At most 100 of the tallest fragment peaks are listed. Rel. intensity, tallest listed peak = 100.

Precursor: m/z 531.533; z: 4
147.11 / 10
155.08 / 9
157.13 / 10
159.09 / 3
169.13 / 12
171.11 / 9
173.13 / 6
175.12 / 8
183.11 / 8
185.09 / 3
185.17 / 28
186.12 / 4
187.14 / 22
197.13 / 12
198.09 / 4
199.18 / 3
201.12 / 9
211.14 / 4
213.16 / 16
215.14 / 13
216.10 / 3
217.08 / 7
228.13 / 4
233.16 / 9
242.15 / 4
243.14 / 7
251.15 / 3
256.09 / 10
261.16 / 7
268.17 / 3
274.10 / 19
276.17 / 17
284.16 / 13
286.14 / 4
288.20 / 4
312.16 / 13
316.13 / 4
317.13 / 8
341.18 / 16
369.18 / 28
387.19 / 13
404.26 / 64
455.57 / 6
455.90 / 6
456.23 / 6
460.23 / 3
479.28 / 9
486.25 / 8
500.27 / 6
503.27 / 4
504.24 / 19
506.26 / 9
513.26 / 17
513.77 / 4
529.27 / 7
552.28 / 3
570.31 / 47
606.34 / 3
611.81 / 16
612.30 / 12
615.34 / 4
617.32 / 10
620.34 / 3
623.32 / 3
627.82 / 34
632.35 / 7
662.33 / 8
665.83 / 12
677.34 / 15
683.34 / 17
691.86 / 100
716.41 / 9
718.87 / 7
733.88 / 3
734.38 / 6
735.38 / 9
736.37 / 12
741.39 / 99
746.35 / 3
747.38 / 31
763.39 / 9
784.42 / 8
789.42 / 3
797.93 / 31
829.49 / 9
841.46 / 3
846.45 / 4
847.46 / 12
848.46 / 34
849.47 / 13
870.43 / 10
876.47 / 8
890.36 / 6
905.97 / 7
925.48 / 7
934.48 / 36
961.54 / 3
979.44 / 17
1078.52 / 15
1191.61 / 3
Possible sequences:
- AAIGDTLVQDIRYSTDTRK 99%
Chemical formula: C90H151N27O32 | Calculated monoisotopic mass: 2122.1018 Da | Explained intensity: 53% | Bonds covered: 13 of 18 | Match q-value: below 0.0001 | Species: Mus musculus | Measured neutral mass: 2122.103 Da | Stretches of unproven order: A1-I3, Y13-S14, T15-D16, T17-R18
Identified fragments: y1+ at 147.11 | y3+ at 404.26 | y5+ at 620.34 | y7+ at 870.43 | y8++ at 513.77 | y9++ at 570.31 | y10++ at 627.82 | y11++ at 691.86 | y12++ at 741.39 | y13++ at 797.93 | y14++ at 848.46 | y15++ at 905.97 | y16++ at 934.48 | y16+++ at 623.32 | b6+ at 529.27 | y11-NH3++ at 683.34 | y13-NH3++ at 789.42 | y16-H2O++ at 925.48 | int. IG at 171.11 | int. LV-CO at 185.17 | int. TL-CO at 187.14 | int. TL-H2O at 197.13 | int. LV at 213.16 | int. TL at 215.14 | int. DT at 217.08 | int. VQ at 228.13 | int. AIG at 242.15 | int. GDT-H2O at 256.09 | int. GDT at 274.10 | int. IGD at 286.14 | int. IGDT at 387.19

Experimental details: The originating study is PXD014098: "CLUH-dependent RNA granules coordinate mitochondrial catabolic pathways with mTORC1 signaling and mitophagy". Material from Mus musculus was analysed. Recorded for this sample: material: primary hepatocytes; genotype: liver-specific Cluh knockout. Digestion of the proteins employed trypsin. Note that the data were acquired on Q Exactive with HCD fragmentation.